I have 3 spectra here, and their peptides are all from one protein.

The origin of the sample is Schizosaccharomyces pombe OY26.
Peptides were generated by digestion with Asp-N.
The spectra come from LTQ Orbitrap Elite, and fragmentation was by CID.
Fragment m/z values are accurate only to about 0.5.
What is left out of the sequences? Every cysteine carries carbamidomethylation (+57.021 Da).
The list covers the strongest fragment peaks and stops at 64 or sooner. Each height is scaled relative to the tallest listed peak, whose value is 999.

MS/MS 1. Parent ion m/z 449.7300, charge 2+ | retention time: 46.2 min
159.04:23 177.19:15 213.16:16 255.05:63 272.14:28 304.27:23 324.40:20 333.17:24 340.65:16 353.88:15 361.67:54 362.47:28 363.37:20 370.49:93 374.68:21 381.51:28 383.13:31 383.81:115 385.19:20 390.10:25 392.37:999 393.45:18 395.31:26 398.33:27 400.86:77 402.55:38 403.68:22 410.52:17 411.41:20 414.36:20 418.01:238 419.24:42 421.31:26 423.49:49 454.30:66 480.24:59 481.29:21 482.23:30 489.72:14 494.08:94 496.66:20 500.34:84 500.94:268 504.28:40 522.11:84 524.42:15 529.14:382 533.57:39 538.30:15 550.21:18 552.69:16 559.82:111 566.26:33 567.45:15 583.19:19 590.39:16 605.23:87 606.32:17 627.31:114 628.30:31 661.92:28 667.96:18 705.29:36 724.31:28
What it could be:
1. DRFFRTG - confident, 98%
Peak labels:
333.17	y3
480.24	y4
627.31	y5
392.37	y6^2+
272.14	b2
566.26	b4
159.04	y2-H2O
255.05	b2-NH3
705.29	b5-NH3
481.29	y4 isotope
567.45	b4 isotope
628.30	y5 isotope

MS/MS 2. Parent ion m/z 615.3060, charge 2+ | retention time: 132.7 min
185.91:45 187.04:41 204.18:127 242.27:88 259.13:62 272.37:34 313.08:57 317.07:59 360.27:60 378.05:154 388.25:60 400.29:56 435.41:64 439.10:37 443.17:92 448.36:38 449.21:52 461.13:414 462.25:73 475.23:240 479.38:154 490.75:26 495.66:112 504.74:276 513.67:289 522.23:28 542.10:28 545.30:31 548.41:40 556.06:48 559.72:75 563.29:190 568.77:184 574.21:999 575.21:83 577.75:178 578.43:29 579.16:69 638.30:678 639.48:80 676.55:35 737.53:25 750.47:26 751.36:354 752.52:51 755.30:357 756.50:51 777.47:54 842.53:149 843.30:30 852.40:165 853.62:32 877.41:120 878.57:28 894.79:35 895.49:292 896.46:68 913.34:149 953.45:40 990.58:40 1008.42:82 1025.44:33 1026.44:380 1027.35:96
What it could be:
1. [Acetyl]-SFTTLYSAIQG - confident, 99%
Peak labels:
204.18	y2
317.07	y3
388.25	y4
475.23	y5
638.30	y6
751.36	y7
852.40	y8
953.45	y9
378.05	b3
479.38	b4
755.30	b6
913.34	b8
1026.44	b9
259.13	b2-H2O
461.13	b4-H2O
574.21	b5-H2O
1008.42	b9-H2O
462.25	b4-H2O isotope
575.21	b5-H2O isotope
639.48	y6 isotope
752.52	y7 isotope
1027.35	b9 isotope

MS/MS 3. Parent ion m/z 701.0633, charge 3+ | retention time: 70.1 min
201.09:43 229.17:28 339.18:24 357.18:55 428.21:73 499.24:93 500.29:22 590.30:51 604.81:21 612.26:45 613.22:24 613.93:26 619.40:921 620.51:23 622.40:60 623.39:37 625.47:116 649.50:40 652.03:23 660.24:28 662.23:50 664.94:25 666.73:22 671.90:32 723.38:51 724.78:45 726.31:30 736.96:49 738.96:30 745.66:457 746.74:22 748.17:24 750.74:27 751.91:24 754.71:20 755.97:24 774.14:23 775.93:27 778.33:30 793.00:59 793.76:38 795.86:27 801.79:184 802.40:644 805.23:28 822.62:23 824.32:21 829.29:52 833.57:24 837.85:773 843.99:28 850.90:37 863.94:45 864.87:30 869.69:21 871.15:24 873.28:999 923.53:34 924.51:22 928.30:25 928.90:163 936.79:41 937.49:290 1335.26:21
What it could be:
1. DIQAAINPVAGKTVTPKQLH - confident, 99%
Peak labels:
622.40	y5
723.38	y6
822.62	y7
923.53	y8
745.66	y14^2+
802.40	y15^2+
837.85	y16^2+
873.28	y17^2+
937.49	y18^2+
625.47	y18^3+
229.17	b2
357.18	b3
428.21	b4
499.24	b5
612.26	b6
726.31	b7
928.90	y18-NH3^2+
339.18	b3-H2O
201.09	a2
619.40	y18-H2O^3+ or y18-NH3^3+
500.29	b5 isotope
924.51	y8 isotope

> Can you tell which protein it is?
Oxalate--CoA ligase (pcs60, O74976).

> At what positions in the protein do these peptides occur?
SFTTLYSAIQG (2-12), DRFFRTG (381-387), DIQAAINPVAGKTVTPKQLH (446-465).

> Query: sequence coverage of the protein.
They cover 7% of the protein, 38 of its 512 residues.